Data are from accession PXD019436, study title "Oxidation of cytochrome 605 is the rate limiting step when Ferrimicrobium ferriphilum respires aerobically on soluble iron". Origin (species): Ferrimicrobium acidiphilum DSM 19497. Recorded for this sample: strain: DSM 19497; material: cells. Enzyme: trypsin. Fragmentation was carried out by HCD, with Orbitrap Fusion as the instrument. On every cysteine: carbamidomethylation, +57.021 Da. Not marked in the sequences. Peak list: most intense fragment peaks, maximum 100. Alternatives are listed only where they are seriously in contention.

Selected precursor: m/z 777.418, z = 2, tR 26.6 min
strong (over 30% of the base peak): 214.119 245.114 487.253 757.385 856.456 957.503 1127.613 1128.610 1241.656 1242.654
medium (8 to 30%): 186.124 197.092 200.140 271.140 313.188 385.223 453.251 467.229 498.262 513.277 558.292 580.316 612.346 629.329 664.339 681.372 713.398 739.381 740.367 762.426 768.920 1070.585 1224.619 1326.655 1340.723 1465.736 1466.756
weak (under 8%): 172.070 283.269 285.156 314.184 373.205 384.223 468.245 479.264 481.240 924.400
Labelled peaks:
| m/z | ion |
|---|---|
| 186.124 | a_2+ |
| 197.092 | b_2-NH3+ |
| 214.119 | b_2+ |
| 245.114 | y_2+ |
| 271.140 | VNG internal |
| 285.156 | NGL internal |
| 313.188 | b_3+ |
| 314.184 | AGGK internal |
| 373.205 | y_3+ |
| 384.223 | VNGL internal |
| 467.229 | b_5-NH3+ |
| 487.253 | y_5+ |
| 558.292 | y_6+ |
| 580.316 | b_6-NH3+ |
| 629.329 | y_7+ |
| 739.381 | y_8-H2O+ |
| 740.367 | y_8-NH3+ |
| 757.385 | y_8+ |
| 856.456 | y_9+ |
| 957.503 | y_10+ |
| 1070.585 | y_11+ |
| 1127.613 | y_12+ |
| 1128.610 | y_12+ 13C |
| 1224.619 | y_13-NH3+ |
| 1241.656 | y_13+ |
| 1242.654 | y_13+ 13C |
| 1340.723 | y_14+ |
Candidate peptides:
1. VNVNGLTVQAAGGKPE | 0.99
Molecular formula: C66H112N20O23
Calculated monoisotopic mass: 1552.8209 Da
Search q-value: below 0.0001
Protein: Putative transcriptional regulator YvhJ (yvhJ, A0A0D8FXJ1)
Protein's organism: Ferrimicrobium acidiphilum
Termini: one end was not made by the enzyme
Residues the ladder does not order: V1-N2, P15-E16